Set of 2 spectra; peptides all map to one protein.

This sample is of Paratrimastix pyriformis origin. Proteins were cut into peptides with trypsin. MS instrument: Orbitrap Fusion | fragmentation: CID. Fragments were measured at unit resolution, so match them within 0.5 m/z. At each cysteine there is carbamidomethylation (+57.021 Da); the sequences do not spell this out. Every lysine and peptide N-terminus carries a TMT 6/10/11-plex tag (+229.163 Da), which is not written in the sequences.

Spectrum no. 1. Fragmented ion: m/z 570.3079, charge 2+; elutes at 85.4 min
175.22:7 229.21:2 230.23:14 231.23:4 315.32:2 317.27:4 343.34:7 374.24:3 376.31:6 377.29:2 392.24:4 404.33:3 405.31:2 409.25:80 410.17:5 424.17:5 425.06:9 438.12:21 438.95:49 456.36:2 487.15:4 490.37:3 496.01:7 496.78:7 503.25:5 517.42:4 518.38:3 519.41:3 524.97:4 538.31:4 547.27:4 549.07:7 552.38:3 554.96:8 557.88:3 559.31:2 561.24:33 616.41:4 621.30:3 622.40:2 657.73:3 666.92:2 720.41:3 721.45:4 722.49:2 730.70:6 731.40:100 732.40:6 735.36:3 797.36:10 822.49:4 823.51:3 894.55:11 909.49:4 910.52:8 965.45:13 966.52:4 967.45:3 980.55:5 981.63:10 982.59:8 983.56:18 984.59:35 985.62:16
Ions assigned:
175.22,y1
229.21,y2-NH3
315.32,a1
343.34,b1
392.24,y3-NH3
409.25,y3
410.17,y3 isotope
503.25,b2
561.24,parent-H2O++
616.41,b3
731.40,b4
732.40,b4 isotope
797.36,y6
894.55,b5
965.45,b6
966.52,b6 isotope
Assignment: LCLDYAR
Est. probability: 95%

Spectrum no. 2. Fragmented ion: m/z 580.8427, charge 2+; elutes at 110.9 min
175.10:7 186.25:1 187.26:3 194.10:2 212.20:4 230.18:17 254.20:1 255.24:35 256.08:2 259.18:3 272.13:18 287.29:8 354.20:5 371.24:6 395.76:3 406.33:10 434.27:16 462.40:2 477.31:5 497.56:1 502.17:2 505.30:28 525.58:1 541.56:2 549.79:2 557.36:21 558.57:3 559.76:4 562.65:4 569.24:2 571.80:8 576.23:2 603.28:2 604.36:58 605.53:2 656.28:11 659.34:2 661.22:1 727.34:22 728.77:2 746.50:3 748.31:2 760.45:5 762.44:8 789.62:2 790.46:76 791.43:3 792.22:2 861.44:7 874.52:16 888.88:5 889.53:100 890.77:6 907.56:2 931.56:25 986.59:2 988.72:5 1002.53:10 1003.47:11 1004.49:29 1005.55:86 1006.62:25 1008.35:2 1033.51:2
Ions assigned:
175.10,y1
255.24,y2-NH3
259.18,a1
272.13,y2
287.29,b1
354.20,y3-NH3
371.24,y3
406.33,a2
434.27,b2
477.31,a3
505.30,b3
557.36,y4
571.80,parent-H2O++
604.36,b4
605.53,b4 isotope
656.28,y5
727.34,y6
762.44,a5
790.46,b5
791.43,b5 isotope
861.44,a6
874.52,y7
889.53,b6
986.59,b7
Assignment: GFAVWVPR
Est. probability: 99%

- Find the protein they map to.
  Ankyrin repeat protein (PAPYR_10338, A0ABQ8U654).